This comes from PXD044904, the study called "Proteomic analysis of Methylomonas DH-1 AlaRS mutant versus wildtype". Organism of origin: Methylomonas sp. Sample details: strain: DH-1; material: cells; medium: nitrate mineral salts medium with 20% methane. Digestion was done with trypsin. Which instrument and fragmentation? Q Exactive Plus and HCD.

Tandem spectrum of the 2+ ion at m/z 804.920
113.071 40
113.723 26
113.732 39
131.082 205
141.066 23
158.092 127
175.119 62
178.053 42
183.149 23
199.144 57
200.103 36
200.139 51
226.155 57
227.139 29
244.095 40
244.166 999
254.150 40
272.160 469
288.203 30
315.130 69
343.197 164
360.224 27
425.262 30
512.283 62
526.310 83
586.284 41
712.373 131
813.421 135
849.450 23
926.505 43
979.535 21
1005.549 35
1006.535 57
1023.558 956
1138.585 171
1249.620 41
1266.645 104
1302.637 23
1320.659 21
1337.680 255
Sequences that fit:
1) [Carbamidomethyl]-TLAQDPLTGETHLR [medium, 70%]
2) another sequence or form [very low, 30%]
Annotation: a1 131.082; y1-NH3 158.092; y1 175.119; int. AQ 200.103; int. QD 244.095; a2 244.166; b2-H2O 254.150; b2 272.160; y2 288.203; int. AQD 315.130; b3 343.197; y3 425.262; y9(2+) 512.283; y4 526.310; b5 586.284; y6 712.373; y7 813.421; y8 926.505; y9-H2O 1005.549; y9-NH3 1006.535; y9 1023.558; y10 1138.585; y11-NH3 1249.620; y11 1266.645; y12-NH3 1320.659; y12 1337.680